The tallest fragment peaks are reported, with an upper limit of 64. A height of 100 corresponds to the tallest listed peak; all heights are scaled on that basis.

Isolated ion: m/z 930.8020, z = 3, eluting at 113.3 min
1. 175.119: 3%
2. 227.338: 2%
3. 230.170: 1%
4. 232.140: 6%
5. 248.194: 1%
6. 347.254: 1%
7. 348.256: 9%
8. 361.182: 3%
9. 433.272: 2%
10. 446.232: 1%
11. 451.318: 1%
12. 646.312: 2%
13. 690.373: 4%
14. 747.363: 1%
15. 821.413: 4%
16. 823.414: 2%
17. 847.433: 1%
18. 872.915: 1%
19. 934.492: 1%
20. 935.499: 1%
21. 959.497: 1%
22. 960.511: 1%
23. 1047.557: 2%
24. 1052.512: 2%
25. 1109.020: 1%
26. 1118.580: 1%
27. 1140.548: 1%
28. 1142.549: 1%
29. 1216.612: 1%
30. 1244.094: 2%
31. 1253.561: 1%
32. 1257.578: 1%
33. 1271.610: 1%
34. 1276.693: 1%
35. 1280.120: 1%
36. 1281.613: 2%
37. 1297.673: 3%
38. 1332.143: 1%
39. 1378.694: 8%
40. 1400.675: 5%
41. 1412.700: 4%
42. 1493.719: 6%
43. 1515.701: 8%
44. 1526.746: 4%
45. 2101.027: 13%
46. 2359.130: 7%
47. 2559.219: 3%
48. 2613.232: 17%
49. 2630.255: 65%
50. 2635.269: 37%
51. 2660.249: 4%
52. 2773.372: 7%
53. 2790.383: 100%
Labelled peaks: y1 +R (175.119), y2 +G (232.140), y3 +E (361.182), y6 +GVE (646.312), y7 +T (747.363), y13 (1378.694), y14 +D (1493.719), y19 (2101.027), b1 +[+304.2071]-Q (433.272), b4 +AAD (690.373), b5 +M (821.413), b6 +I (934.492), b9 +LLD[+21.9819] (1297.673), b10 +D (1412.700), b11 +N (1526.746), precursor (2790.383), b6+i (935.499)
Top candidate: [+304.2071]-QAADMILLDDNFASIVTGVEEGR with a sodium ion in place of a proton (+21.982 Da); the site is not settled
Conf.: 90%
Neutral mass: 2789.384 Da

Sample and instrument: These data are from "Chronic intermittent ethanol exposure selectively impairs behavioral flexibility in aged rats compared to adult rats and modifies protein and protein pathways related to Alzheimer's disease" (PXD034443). This one is from Rattus norvegicus. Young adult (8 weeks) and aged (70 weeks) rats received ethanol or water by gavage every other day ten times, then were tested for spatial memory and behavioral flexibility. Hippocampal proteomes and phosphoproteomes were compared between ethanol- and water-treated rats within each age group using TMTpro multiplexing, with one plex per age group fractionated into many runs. The sample: material: hippocampus; time: aged (70 weeks old at start); tmt mix: ethanol gavage and water gavage rats; fraction: 20. Cleaved with trypsin. Which instrument? Q Exactive HF.